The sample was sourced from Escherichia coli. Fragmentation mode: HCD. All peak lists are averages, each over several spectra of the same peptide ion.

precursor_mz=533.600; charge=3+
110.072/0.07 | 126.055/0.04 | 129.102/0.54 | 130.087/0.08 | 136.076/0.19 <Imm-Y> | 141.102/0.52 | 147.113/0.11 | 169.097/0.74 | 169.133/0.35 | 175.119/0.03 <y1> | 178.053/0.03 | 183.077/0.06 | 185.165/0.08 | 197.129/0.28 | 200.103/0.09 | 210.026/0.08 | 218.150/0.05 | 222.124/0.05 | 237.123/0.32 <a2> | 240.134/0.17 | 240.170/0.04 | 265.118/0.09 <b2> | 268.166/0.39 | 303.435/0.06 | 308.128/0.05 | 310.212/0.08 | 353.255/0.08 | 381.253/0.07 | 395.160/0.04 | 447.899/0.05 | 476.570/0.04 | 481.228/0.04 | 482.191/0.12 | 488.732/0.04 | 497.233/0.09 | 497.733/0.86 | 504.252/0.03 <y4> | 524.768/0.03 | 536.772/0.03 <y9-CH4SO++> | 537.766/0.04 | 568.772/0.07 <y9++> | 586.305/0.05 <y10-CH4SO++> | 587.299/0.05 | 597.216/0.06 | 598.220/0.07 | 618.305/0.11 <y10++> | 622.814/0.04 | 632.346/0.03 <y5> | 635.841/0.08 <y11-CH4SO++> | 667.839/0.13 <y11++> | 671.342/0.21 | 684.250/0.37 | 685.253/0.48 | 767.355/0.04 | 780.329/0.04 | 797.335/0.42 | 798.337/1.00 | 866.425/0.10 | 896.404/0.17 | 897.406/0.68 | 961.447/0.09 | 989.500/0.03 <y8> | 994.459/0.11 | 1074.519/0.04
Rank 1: TYVVM[Oxidation]EEVKQSNR - strong
Elemental formula: C67H111N19O24S
Intensity explained: 11%
Source protein: Leucine-responsive regulatory protein (lrp, P0ACJ0)
Taxon: Escherichia coli